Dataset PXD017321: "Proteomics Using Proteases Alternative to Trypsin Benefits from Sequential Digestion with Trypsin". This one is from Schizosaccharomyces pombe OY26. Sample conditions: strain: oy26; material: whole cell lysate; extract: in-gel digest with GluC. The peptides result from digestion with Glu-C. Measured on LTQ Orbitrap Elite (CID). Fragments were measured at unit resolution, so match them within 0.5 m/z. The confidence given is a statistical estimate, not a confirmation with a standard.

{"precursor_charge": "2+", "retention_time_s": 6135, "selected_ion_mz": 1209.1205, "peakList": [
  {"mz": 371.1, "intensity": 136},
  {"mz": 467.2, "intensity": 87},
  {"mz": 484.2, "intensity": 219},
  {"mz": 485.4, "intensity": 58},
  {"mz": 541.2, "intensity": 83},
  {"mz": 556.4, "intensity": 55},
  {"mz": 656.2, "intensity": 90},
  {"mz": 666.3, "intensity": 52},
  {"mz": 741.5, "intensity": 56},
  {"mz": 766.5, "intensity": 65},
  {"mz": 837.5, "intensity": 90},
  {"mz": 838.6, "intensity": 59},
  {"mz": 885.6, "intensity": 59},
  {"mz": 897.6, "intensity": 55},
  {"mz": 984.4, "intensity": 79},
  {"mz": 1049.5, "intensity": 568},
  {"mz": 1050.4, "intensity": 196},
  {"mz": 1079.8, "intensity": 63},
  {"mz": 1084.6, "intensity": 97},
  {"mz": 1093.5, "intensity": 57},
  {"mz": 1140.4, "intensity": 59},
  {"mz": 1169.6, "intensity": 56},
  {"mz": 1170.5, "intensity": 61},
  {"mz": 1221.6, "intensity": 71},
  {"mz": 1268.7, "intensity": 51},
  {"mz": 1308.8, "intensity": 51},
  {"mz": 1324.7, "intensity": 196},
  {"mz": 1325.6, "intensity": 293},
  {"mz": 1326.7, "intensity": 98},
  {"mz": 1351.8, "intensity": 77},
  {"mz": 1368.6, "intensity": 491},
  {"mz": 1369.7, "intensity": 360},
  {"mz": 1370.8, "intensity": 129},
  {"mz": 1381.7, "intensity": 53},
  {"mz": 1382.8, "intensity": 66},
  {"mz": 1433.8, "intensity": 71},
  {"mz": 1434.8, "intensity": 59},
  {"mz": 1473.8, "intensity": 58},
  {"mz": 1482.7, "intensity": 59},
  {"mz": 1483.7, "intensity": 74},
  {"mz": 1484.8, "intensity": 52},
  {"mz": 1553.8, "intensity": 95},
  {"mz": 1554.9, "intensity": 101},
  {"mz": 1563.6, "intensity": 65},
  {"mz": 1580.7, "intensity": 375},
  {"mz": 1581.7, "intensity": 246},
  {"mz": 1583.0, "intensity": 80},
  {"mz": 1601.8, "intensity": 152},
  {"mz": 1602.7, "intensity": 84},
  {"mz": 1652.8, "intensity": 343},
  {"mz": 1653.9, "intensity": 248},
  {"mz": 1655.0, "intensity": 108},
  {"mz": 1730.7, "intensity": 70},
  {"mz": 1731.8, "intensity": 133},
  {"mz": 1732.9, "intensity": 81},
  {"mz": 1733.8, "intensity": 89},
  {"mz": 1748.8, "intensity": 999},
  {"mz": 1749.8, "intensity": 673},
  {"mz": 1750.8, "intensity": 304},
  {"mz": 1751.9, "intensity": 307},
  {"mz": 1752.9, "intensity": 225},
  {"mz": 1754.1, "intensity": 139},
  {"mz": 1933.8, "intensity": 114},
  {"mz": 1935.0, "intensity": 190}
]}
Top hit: [+42.0106]-SLQIGKPAPDFKGTAVVNGAFEE
Match probability: 0.99
Molecular formula: C109H169N27O35; Precursor error: -0.4 ppm; Bond coverage: 15 of 22; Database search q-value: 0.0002; Measured neutral mass: 2416.226 Da
Peak annotations:
371.1 → b3
467.2 → b4-NH3
484.2 → b4
541.2 → b5
666.3 → y6
766.5 → b7
837.5 → b8
838.6 → b8 13C
1049.5 → b10
1050.4 → b10 13C
1093.5 → y11
1221.6 → y12
1324.7 → b12
1368.6 → y13
1369.7 → y13 13C
1381.7 → b13
1482.7 → b14
1483.7 → y14
1484.8 → y14 13C
1553.8 → b15
1554.9 → b15 13C
1563.6 → y15-NH3
1580.7 → y15
1581.7 → y15 13C
1652.8 → b16
1653.9 → b16 13C
1730.7 → y17-H2O
1731.8 → y17-NH3
1732.9 → y17-NH3 13C
1748.8 → y17
1749.8 → y17 13C
1933.8 → y19